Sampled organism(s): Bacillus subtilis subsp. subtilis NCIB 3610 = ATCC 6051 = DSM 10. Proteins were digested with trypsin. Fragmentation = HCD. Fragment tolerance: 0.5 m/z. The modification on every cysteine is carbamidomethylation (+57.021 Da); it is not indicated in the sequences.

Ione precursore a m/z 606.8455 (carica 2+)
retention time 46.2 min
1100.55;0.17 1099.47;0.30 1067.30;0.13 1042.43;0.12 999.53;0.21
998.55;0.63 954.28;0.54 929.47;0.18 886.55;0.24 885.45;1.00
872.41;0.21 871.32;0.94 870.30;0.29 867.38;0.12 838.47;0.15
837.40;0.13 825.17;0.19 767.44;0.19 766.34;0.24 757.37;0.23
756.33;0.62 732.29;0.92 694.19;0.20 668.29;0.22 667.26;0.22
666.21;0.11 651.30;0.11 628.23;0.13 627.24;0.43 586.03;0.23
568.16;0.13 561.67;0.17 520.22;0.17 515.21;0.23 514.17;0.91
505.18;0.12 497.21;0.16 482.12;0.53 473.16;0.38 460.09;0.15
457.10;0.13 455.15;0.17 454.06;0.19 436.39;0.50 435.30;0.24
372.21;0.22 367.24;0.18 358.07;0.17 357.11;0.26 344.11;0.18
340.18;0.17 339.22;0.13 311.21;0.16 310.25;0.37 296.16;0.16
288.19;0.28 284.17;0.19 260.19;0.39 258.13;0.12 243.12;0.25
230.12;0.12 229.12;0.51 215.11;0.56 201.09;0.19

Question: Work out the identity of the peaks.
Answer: y2 at 288.19, y4 at 514.17, y5 at 627.24, y6 at 756.33, y7 at 885.45, y8 at 998.55, y9 at 1099.47, b2 at 215.11, b4 at 457.10, b5 at 586.03, y4-NH3 at 497.21, y7-H2O at 867.38, b3-H2O at 310.25, b5-H2O at 568.16, y4 isotope at 515.21, y5 isotope at 628.23, y6 isotope at 757.37, y7 isotope at 886.55, y8 isotope at 999.53, y9 isotope at 1100.55

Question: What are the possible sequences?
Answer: {"ITIEELPELR": 0.99}

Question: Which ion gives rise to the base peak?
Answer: The peak at m/z 885.45 is the ion y7, which here means the last 7 residues (EELPELR), charge 1+.

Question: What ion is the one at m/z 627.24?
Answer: The peak at m/z 627.24 is the ion y5, which here means the last 5 residues (LPELR), charge 1+.

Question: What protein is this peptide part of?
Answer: SPbeta prophage-derived putative transcriptional regulator YosT (yosT, O34775), residues 3 to 12.

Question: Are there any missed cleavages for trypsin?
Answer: No missed cleavages.